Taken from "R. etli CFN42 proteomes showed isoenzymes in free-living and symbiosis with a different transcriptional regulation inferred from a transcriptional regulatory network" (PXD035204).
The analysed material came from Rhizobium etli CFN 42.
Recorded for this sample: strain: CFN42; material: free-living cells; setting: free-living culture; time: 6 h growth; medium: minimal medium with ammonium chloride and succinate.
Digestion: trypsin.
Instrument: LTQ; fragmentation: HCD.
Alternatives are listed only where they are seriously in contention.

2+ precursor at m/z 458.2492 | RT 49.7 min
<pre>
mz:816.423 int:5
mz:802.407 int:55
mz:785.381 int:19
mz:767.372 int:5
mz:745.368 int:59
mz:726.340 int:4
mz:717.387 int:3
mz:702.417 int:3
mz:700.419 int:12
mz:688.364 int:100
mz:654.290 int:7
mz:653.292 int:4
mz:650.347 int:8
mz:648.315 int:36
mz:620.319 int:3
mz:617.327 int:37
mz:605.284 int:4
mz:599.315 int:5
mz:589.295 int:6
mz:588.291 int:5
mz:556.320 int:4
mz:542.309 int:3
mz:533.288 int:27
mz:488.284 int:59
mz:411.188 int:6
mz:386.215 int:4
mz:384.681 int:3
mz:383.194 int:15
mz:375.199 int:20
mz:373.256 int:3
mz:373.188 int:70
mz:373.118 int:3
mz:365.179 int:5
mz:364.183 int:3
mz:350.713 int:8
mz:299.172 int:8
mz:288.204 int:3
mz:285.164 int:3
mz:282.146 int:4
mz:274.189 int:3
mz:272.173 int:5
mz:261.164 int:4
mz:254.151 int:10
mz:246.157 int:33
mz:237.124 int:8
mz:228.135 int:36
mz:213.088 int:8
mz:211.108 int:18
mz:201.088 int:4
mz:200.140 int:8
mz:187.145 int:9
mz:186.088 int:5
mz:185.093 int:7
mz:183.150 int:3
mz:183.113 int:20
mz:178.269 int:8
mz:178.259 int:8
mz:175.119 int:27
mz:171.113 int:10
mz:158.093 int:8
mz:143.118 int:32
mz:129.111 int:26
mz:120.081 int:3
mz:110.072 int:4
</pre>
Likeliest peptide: LNAELEAR
Match probability: 99%
PTMs: none; Elemental formula: C38H66N12O14; Calculated monoisotopic mass: 914.4821 Da; Precursor mass error: +1.9 ppm; Cleavages seen: 7 of 7; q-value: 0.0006; From protein: histidine kinase (RHE_PF00264, Q2JZ32); Position in protein: 134-141; Precursor neutral mass: 914.484 Da; Residues whose order the peaks leave open: none
Peak identities: 688.364 -> y6, 488.284 -> y4, 802.407 -> y7, 617.327 -> y5, 228.135 -> b2, 246.157 -> y2, 175.119 -> y1, 375.199 -> y3, 785.381 -> y7-NH3, 211.108 -> b2-NH3, 158.093 -> y1-NH3, 299.172 -> b3, 200.140 -> a2, 411.188 -> b4-NH3, 186.088 -> int. NA, 599.315 -> y5-H2O, 201.088 -> int. AE, 282.146 -> b3-NH3